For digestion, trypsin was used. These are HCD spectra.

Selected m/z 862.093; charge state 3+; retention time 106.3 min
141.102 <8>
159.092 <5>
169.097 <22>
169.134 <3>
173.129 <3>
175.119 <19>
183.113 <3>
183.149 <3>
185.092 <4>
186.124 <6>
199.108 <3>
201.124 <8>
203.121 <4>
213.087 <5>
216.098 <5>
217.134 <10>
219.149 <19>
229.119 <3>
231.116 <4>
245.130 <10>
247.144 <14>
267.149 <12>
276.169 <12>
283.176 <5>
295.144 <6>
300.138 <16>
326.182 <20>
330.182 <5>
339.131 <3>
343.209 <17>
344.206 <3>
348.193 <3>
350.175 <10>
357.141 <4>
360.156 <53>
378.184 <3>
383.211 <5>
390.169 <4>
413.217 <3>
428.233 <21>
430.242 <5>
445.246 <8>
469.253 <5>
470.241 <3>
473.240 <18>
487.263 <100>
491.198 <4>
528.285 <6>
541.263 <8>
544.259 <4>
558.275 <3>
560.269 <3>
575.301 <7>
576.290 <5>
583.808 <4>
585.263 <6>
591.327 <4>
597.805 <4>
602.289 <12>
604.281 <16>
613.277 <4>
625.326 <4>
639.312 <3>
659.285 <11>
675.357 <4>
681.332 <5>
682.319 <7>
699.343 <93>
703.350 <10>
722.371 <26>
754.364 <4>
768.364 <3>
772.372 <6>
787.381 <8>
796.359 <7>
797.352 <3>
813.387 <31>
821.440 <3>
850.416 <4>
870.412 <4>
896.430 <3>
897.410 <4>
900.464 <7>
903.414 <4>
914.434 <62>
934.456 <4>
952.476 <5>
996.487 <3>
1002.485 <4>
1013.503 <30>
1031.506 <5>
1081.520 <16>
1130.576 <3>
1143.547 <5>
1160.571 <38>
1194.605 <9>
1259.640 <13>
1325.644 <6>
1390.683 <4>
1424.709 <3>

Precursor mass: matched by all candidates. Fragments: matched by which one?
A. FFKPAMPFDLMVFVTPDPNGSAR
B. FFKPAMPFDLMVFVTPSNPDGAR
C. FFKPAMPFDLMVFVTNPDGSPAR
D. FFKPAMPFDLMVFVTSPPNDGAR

Option C: FFKPAMPFDLMVFVTNPDGSPAR.

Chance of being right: 99%
Assignments:
- 141.102: int PA-CO
- 169.097: int PA
- 173.129: int VT-CO
- 175.119: y1+
- 183.113: int VT-H2O
- 185.092: int SP
- 201.124: int VT
- 203.121: b3-H2O++
- 213.087: int PD
- 216.098: int TN
- 217.134: int PF-CO
- 219.149: int VF-CO
- 229.119: int DL
- 231.116: int MV
- 245.130: int PF
- 247.144: int VF
- 267.149: a2+
- 276.169: int FK
- 295.144: b2+
- 300.138: int PAM
- 326.182: y3-NH3+
- 330.182: int FVT-H2O
- 343.209: y3+
- 348.193: int FVT
- 350.175: y7++
- 357.141: int PDGS
- 360.156: int PFD
- 378.184: int MVF
- 413.217: y4-NH3+
- 428.233: int KPAM
- 430.242: y4+
- 469.253: y5-H2O+
- 470.241: y5-NH3+
- 473.240: int PFDL
- 487.263: y5+
- 491.198: int MPFD
- 541.263: b9++
- 544.259: int PAMPF
- 585.263: y6-NH3+
- 591.327: b5+
- 597.805: b10++
- 602.289: y6+
- 604.281: int PFDLM
- 659.285: int PAMPFD
- 681.332: y7-H2O+
- 682.319: y7-NH3+
- 699.343: y7+
- 703.350: int PFDLMV
- 722.371: b6+
- 796.359: y8-NH3+
- 813.387: y8+
- 896.430: y9-H2O+
- 897.410: y9-NH3+
- 914.434: y9+
- 1013.503: y10+
- 1081.520: b9+
- 1143.547: y11-NH3+
- 1160.571: y11+
- 1194.605: b10+
- 1259.640: y12+
- 1325.644: b11+
- 1390.683: y13+
- 1424.709: b12+